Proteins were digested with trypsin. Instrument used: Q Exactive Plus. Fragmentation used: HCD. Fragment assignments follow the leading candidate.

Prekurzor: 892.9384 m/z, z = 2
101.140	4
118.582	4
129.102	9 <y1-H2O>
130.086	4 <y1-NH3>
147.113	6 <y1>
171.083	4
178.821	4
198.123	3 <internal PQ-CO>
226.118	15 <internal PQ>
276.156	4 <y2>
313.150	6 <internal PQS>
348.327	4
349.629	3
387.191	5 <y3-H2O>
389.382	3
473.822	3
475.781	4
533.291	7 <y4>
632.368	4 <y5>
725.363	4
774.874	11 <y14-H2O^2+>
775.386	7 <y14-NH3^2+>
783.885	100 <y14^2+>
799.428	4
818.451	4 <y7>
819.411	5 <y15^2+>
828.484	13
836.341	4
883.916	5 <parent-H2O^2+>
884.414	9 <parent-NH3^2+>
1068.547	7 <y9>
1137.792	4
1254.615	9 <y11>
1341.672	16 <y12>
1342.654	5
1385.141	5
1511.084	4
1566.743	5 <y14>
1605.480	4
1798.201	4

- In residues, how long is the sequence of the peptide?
  16 residues in total.

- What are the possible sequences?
  FAPQSGESYSVVKEEK, 99%

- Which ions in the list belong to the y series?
  y1, y2, y4, y5, y7, y9, y11, y12, y14 and y15.